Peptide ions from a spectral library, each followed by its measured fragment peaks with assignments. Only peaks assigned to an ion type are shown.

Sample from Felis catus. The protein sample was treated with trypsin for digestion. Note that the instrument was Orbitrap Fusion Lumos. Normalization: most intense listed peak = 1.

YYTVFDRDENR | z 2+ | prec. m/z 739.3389
m/z 112.086 (0.122) immonium R-17;
m/z 136.075 (1.000) immonium Y;
m/z 158.091 (0.095) y1-17;
m/z 173.127 (0.126) int TV-28;
m/z 175.118 (0.302) y1;
m/z 201.122 (0.067) int TV;
m/z 237.123 (0.050) int YT-28;
m/z 247.107 (0.051) int YT-18;
m/z 265.117 (0.054) int YT;
m/z 272.134 (0.220) y2-17;
m/z 289.161 (0.457) y2;
m/z 299.138 (0.736) a2;
m/z 327.132 (0.332) b2;
m/z 336.655 (0.080) y5-17(2+);
m/z 345.169 (0.550) y5(2+);
m/z 400.191 (0.050) y3-18;
m/z 401.178 (0.076) y3-17;
m/z 410.169 (0.223) b3-18;
m/z 418.203 (0.443) y3;
m/z 428.180 (0.247) b3;
m/z 476.215 (0.053) y7(2+);
m/z 509.237 (0.054) b4-18;
m/z 516.205 (0.062) y4-17;
m/z 533.230 (0.132) y4;
m/z 649.293 (0.052) y10-17(2+);
m/z 657.804 (0.059) y10(2+);
m/z 672.303 (0.184) y5-17;
m/z 689.327 (0.083) y5;
m/z 730.333 (0.125) precursor-18(2+);
m/z 730.825 (0.214) precursor-17(2+);
m/z 787.327 (0.164) y6-17;
m/z 934.397 (0.475) y7-17;
m/z 1033.466 (0.230) y8-17;
m/z 1060.468 (0.326) b8;
m/z 1134.511 (0.366) y9-17;
m/z 1161.518 (0.219) a9;
m/z 1189.508 (0.168) b9;
m/z 1275.554 (0.047) a10;
m/z 1297.571 (0.126) y10-17;
m/z 1303.550 (0.138) b10
Conf.: secure

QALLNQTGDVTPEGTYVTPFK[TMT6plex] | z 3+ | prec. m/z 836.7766
m/z 136.075 (0.286) immonium Y;
m/z 199.107 (0.097) int TP;
m/z 200.102 (0.052) b2;
m/z 201.123 (0.059) int VT;
m/z 227.102 (0.182) int PE;
m/z 230.169 (0.153) cleaved tag;
m/z 243.108 (0.048) int NQ;
m/z 284.123 (0.139) int PEG;
m/z 296.159 (0.043) b3-17;
m/z 310.701 (0.154) y3(2+);
m/z 313.186 (0.154) b3;
m/z 361.225 (0.048) y4(2+);
m/z 376.275 (0.354) y1;
m/z 385.171 (0.091) int TPEG;
m/z 426.271 (0.033) b4;
m/z 523.343 (0.272) y2;
m/z 540.312 (0.055) b5;
m/z 548.233 (0.032) int PEGTY;
m/z 620.395 (1.000) y3;
m/z 647.305 (0.034) int PEGTYV;
m/z 651.345 (0.066) b6-17;
m/z 721.442 (0.555) y4;
m/z 752.390 (0.037) b7-17;
m/z 802.501 (0.042) y5-18;
m/z 820.510 (0.248) y5;
m/z 923.454 (0.047) b9-18;
m/z 941.461 (0.050) b9;
m/z 983.574 (0.067) y6;
m/z 1040.534 (0.058) b10;
m/z 1123.574 (0.068) b11-18;
m/z 1124.561 (0.054) b11-17;
m/z 1141.585 (0.083) b11
Conf.: secure

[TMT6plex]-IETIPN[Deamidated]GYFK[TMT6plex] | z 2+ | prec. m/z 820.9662
m/z 120.080 (0.062) immonium F;
m/z 136.075 (0.071) immonium Y;
m/z 230.169 (0.831) cleaved tag;
m/z 315.258 (0.257) a1;
m/z 343.253 (0.385) b1;
m/z 376.275 (0.550) y1;
m/z 444.299 (0.076) a2;
m/z 472.296 (0.488) b2;
m/z 478.256 (0.081) y6(2+);
m/z 523.343 (0.143) y2;
m/z 545.348 (0.131) a3;
m/z 555.333 (0.138) b3-18;
m/z 573.342 (1.000) b3;
m/z 658.431 (0.252) a4;
m/z 668.416 (0.226) b4-18;
m/z 686.425 (0.391) b4;
m/z 743.425 (0.810) y4;
m/z 811.957 (0.179) precursor-18(2+);
m/z 812.447 (0.098) precursor-17(2+);
m/z 858.452 (0.314) y5;
m/z 898.505 (0.323) b6;
m/z 955.505 (0.979) y6;
m/z 1280.658 (0.073) y9-18;
m/z 1298.671 (0.184) y9
Conf.: secure

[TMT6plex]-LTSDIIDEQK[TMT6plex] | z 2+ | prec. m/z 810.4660
m/z 227.177 (0.032) int II;
m/z 230.170 (1.000) cleaved tag;
m/z 315.259 (0.219) a1;
m/z 343.254 (0.300) b1;
m/z 376.275 (0.326) y1;
m/z 416.304 (0.054) a2;
m/z 444.301 (0.125) b2;
m/z 486.319 (0.040) y2-18;
m/z 504.333 (0.216) y2;
m/z 531.334 (0.051) b3;
m/z 615.368 (0.052) y3-18;
m/z 633.375 (0.504) y3;
m/z 646.359 (0.816) b4;
m/z 748.401 (0.269) y4;
m/z 759.443 (0.272) b5;
m/z 801.458 (0.195) precursor-18(2+);
m/z 861.485 (0.189) y5;
m/z 872.524 (0.192) b6;
m/z 974.568 (0.242) y6;
m/z 987.551 (0.455) b7;
m/z 1089.601 (0.068) y7;
m/z 1116.594 (0.133) b8;
m/z 1176.626 (0.158) y8;
m/z 1244.658 (0.083) b9;
m/z 1277.671 (0.287) y9
Conf.: secure

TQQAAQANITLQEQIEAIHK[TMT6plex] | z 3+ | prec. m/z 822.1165
m/z 101.071 (0.234) immonium Q;
m/z 110.071 (0.121) immonium H;
m/z 230.113 (0.670) b2;
m/z 230.169 (0.875) cleaved tag;
m/z 271.139 (0.302) int QAA;
m/z 358.172 (0.339) b3;
m/z 376.275 (1.000) y1;
m/z 429.209 (0.378) b4;
m/z 513.333 (0.971) y2;
m/z 626.416 (0.260) y3;
m/z 697.450 (0.230) y4;
m/z 769.937 (0.189) y11(2+);
m/z 770.442 (0.212) y11(2+) iso1;
m/z 826.493 (0.444) y5;
m/z 939.579 (0.395) y6;
m/z 1196.680 (0.464) y8;
m/z 1324.737 (0.258) y9
Conf.: secure